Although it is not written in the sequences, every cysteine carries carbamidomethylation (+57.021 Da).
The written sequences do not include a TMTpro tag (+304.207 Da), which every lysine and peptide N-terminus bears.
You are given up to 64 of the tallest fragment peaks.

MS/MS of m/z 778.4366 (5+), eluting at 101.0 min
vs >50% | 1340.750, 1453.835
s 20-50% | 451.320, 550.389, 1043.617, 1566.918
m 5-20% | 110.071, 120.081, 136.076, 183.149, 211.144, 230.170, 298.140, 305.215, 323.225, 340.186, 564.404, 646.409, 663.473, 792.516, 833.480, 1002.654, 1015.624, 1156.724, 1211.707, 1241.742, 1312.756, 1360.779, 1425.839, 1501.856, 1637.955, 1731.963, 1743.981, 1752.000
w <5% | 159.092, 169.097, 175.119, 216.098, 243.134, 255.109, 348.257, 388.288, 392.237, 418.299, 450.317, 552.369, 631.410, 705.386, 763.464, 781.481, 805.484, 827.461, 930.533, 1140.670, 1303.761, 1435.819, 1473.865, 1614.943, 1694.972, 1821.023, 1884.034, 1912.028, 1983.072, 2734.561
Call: RDGSIPLPAEILAGGCAGGSQVIFTNPLEIVK [99%]
Molecular formula: C161[13C]14H289N41[15N]4O51S
Precursor mass error: -0.2 ppm
Share of listed intensity explained: 77%
Cleavages seen: 18 of 31
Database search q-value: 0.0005
From protein: Electrogenic aspartate/glutamate antiporter SLC25A12, mitochondrial (Slc25a12, F1LX07)
Taxon: Rattus norvegicus
Precursor neutral mass: 3887.147 Da
Order not shown by the fragments: R1-I5, G18-N26, P27-L28
Peak identities: {"451.320": "y1", "550.389": "y2", "663.473": "y3", "792.516": "y4", "1002.654": "y6", "833.480": "b5", "930.533": "b6", "1043.617": "b7", "1140.670": "b8", "1211.707": "b9", "1340.750": "b10", "1453.835": "b11", "1566.918": "b12", "1637.955": "b13", "1694.972": "b14", "1752.000": "b15", "1912.028": "b16", "1983.072": "b17", "1435.819": "b11-H2O", "805.484": "a5", "1015.624": "a7", "1312.756": "a10", "1425.839": "a11", "1884.034": "a16", "169.097": "internal-PA", "183.149": "internal-IP-CO", "211.144": "internal-IP", "216.098": "internal-SQ", "243.134": "internal-EI", "298.140": "internal-PAE", "340.186": "internal-PLE", "120.081": "immonium F", "305.215": "whole tag"}

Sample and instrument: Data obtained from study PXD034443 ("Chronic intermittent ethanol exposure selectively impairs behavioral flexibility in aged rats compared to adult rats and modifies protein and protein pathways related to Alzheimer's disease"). Origin (species): Rattus norvegicus. Sample conditions: material: hippocampus; time: young adult (8 weeks old at start); tmt mix: ethanol gavage and water gavage rats; fraction: 13. The digesting enzyme was trypsin. MS used: Q Exactive HF.